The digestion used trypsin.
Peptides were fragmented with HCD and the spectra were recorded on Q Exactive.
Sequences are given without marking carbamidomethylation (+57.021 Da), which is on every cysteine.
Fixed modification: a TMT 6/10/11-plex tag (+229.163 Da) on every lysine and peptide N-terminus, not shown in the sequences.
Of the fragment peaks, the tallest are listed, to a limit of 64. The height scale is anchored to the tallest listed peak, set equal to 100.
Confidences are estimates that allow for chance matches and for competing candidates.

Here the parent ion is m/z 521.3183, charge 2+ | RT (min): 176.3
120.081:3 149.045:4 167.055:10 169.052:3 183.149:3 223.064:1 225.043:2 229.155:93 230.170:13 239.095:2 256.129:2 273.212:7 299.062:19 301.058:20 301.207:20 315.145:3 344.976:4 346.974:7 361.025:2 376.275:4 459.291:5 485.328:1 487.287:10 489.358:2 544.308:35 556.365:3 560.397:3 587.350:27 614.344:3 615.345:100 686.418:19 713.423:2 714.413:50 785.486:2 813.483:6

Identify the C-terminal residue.
It is leucine or isoleucine (L/I).

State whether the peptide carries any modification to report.
No, there is none to report.

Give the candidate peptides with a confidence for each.
AWGAVVPL - very high, 98%

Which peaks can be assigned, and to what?
229.16,y2
230.17,tag ion
273.21,a1
301.21,b1
315.15,internal WGA
459.29,a2
487.29,b2
544.31,b3
587.35,a4
615.35,b4
686.42,a5
714.41,b5
785.49,a6
813.48,b6